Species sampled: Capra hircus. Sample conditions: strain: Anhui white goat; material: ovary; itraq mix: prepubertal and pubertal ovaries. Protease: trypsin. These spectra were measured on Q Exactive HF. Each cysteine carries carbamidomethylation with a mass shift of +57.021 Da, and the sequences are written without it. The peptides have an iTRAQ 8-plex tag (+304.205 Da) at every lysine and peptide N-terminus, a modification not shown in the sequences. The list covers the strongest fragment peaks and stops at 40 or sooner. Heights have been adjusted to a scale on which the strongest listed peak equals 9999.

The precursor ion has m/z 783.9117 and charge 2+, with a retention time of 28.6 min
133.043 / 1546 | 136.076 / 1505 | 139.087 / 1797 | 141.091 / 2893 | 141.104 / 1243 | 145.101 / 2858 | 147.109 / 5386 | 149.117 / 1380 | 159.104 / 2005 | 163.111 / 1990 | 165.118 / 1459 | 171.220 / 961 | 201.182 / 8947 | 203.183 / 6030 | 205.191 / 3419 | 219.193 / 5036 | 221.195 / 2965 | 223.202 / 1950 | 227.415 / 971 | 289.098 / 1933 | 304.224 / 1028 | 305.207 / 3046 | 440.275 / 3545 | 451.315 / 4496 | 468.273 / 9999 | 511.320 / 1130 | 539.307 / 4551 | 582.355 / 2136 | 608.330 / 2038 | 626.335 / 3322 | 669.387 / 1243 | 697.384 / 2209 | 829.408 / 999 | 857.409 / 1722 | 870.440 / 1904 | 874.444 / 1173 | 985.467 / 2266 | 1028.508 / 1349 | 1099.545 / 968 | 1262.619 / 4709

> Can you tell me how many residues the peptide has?
Number of residues: 8.

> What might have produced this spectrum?
YASACQMK
Chance of being right: 0.99
Not ruled out: -

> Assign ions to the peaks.
133.043,Imm-C(cam)
136.076,Imm-Y
440.275,a1
451.315,y1
468.273,b1
511.320,a2
539.307,b2
582.355,y2
608.330,b3-H2O
626.335,b3
669.387,a4
697.384,b4
829.408,a5
857.409,b5
870.440,y4
985.467,b6
1028.508,y6
1099.545,y7

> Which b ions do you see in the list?
b1, b2, b3, b4, b5 and b6.

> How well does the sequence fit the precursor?
A theoretical m/z of 783.9150 puts the error at -4.3 ppm.